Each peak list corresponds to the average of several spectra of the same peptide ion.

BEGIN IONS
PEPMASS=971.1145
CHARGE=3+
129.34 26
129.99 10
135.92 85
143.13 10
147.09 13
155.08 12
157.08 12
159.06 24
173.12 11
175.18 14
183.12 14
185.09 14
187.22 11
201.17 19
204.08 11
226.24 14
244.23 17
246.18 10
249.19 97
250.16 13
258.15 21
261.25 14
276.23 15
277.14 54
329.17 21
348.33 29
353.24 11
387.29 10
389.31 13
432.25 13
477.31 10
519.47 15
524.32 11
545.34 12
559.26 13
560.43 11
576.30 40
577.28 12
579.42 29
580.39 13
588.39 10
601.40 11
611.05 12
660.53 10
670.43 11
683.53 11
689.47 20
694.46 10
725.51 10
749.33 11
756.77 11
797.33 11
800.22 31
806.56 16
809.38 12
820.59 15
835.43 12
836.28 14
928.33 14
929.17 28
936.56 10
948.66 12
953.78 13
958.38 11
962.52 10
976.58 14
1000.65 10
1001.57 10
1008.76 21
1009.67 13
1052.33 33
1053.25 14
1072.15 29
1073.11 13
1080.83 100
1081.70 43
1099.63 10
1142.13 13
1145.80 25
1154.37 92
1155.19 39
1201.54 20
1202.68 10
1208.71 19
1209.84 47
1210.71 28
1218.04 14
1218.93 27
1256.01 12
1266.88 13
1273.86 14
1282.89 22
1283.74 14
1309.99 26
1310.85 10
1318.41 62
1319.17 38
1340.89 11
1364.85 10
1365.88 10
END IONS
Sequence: YIAEQFGSC(cam)WASFRPQYMIGSGNNK
Match probability: 0.99
Molecular formula: C130H187N35O38S2; Calculated monoisotopic mass: 2910.3218 Da
Ions assigned:
147.09 y1 +K
261.25 y2 +N
432.25 y4 +GN
519.47 y5 +S
576.30 y6 +G
689.47 y7 +I
820.59 y8 +M
1208.71 y11 +PQY
1364.85 y12 +R
756.77 y13 2+ +F
800.22 y14 2+ +S
835.43 y15 2+ +A
1008.76 y17 2+ +C(cam)W
1052.33 y18 2+ +S
1080.83 y19 2+ +G
1154.37 y20 2+ +F
1218.04 y21 2+ +Q
1282.89 y22 2+ +E
1318.41 y23 2+ +A
277.14 b2 +YI
348.33 b3 +A
477.31 b4 +E
809.38 b7 +QFG
559.26 y6-NH3
249.19 a2
135.92 Imm-Y
159.06 Imm-W
577.28 y6 iso1
1365.88 y12 iso1

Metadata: The specimen is from Zea mays. Note that fragmentation was by HCD. MS2 resolution: low (0.5 m/z tolerance).